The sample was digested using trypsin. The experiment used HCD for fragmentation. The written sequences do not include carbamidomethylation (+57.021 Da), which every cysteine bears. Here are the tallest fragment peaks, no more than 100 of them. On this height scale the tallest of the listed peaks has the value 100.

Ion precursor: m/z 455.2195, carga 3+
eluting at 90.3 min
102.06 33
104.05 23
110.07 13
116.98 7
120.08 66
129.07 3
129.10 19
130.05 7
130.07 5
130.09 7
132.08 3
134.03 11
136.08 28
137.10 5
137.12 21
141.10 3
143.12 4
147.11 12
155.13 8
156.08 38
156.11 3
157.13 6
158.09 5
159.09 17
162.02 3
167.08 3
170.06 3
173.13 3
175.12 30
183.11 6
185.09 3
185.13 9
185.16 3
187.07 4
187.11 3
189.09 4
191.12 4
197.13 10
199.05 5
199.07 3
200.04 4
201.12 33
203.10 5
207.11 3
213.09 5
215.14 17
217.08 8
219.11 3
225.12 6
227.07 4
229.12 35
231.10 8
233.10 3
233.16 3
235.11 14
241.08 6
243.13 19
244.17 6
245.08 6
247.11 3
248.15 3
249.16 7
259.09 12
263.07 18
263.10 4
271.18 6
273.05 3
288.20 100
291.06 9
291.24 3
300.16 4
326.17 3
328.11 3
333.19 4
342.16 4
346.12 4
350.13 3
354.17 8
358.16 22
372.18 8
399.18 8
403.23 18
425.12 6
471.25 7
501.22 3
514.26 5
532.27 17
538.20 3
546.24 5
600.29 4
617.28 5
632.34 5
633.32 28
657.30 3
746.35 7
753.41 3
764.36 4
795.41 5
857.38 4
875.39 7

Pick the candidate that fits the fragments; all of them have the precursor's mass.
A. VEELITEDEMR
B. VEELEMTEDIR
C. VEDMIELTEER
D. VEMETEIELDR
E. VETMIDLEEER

(B)
Counting the matched b and y ions gives 4 for A, 10 for B, 2 for C, 4 for D and 2 for E.

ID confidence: 99%
Annotation:
175.12  y1
288.20  y2
403.23  y3
532.27  y4
633.32  y5
764.36  y6
229.12  b2
358.16  b3
471.25  b4
600.29  b5
158.09  y1-NH3
271.18  y2-NH3
514.26  y4-H2O
746.35  y6-H2O
875.39  y7-H2O
201.12  a2
328.11  int(TED-H2O)
346.12  int(TED)
354.17  int(EEL-H2O)
372.18  int(EEL)
501.22  int(EELE)
102.06  Imm-E
104.05  Imm-M